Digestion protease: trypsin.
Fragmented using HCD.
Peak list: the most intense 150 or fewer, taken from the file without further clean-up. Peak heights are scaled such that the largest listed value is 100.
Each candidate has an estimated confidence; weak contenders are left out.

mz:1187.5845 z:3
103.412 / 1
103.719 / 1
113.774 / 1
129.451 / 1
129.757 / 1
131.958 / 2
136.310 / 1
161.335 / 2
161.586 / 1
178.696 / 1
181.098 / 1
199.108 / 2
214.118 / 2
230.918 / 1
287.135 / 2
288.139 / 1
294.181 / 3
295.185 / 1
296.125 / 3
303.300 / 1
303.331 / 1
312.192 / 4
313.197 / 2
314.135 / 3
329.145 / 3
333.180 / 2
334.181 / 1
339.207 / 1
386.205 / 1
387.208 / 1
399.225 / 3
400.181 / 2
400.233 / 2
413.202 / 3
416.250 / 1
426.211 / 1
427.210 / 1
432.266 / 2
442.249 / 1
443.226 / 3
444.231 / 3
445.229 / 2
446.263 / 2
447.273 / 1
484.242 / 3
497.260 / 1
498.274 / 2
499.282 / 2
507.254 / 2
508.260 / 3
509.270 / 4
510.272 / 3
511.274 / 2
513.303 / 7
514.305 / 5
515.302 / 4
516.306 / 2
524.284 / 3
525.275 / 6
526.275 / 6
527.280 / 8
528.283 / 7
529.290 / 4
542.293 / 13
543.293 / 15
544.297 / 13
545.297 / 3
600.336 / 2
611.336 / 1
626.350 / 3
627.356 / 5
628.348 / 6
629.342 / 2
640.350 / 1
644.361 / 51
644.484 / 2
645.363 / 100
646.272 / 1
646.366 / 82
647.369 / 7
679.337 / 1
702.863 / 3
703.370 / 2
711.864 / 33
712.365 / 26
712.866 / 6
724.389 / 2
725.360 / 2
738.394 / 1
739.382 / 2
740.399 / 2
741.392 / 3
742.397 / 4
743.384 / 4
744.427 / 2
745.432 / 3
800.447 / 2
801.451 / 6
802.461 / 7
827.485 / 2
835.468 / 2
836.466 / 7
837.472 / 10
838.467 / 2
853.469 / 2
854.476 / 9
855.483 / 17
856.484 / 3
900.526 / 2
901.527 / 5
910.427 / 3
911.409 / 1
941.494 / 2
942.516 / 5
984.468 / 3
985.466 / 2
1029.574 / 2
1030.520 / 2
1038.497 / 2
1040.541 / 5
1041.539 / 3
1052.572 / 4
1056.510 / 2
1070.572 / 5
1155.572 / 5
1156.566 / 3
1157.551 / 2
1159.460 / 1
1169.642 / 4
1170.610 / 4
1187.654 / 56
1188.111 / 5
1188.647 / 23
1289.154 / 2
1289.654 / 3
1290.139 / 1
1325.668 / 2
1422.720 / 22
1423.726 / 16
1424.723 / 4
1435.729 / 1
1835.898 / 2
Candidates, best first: {"NVDAPVTADTPPAQTFTPSEVPPSTPQQSSPPTAK": 0.90}
Mods: none | Calculated mass: 3559.7318 Da | Intensity explained: 19% | Backbone bonds with an ion: 10 of 34 | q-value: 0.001 | Precursor neutral mass: 3559.732 Da | Order not shown by the fragments: N1-V2, P5-T10, P11-V21, P23-T25, P26-S29, P32-K35
Explained peaks:
214.118	b2+
329.145	b3+
399.225	y4-NH3+
400.181	b4+
416.250	y4+
513.303	y5+
514.305	y5+ isotope
600.336	y6+
679.337	b7-H2O+
702.863	y14-H2O++
703.370	y14-H2O++ isotope
711.864	y14++
712.365	y14++ isotope
712.866	y14++ 2nd isotope
984.468	b10+
985.466	b10+ isotope
1040.541	y10+
1041.539	y10+ isotope
1289.154	y25++
1289.654	y25++ isotope
1325.668	y13+
1422.720	y14+
1423.726	y14+ isotope
1424.723	y14+ 2nd isotope